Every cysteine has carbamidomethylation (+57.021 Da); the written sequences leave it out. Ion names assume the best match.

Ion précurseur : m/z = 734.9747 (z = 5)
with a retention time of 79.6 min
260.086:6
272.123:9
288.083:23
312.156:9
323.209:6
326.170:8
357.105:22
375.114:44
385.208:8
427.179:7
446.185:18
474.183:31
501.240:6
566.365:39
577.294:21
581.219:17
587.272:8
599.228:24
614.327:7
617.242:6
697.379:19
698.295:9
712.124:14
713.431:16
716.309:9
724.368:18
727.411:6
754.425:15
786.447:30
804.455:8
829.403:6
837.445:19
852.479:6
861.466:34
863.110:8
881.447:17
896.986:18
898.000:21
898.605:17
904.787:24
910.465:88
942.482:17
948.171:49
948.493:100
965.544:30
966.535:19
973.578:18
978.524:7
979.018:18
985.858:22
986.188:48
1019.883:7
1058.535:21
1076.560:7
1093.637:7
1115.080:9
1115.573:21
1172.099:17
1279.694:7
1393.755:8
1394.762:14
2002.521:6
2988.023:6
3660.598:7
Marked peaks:
y6: 577.294
y7: 724.368
y8: 837.445
y9: 965.544
y10: 1093.637
y11: 1279.694
y12: 1393.755
y12^2: 697.379
y14^2: 804.455
y15^2: 861.466
y16^2: 896.986
y17^2: 978.524
y18^2: 1058.535
y19^2: 1115.080
y20^2: 1172.099
y23^3: 881.447
y24^3: 910.465
y25^3: 948.171
y26^3: 985.858
b6: 617.242
b7: 716.309
b8: 829.403
b9: 942.482
y15-H2O^2: 852.479
b3-H2O: 312.156
b4-H2O: 427.179
b6-H2O: 599.228
b7-H2O: 698.295
internal SDG: 260.086
internal GDV: 272.123
internal DGD: 288.083
internal SDGD: 375.114
internal GDVI: 385.208
y26^3 iso1: 986.188
y19^2 iso1: 1115.573
Proposed sequence: EISDGDVIISGNKNLCYANTINWKKLFGTSGQK
Conf.: very high
Chemical formula: C161H256N44O52S; Calculated monoisotopic mass: 3669.8461 Da; Precursor mass error: -2.4 ppm; Intensity explained: 57%; Backbone bonds with an ion: 19 of 32; Taxon: Homo sapiens; Observed mass: 3669.837 Da; Residues the ladder does not order: E1-D6, G11-K13, T20-I21, G28-K33

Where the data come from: Source organism: Homo sapiens. Recorded for this sample: material: cells; genotype: wild type EGFR; extract: EGFR immunoprecipitate; method: AP-MS, Q Exactive. The proteins underwent trypsin digestion. Precursor fragmentation: HCD.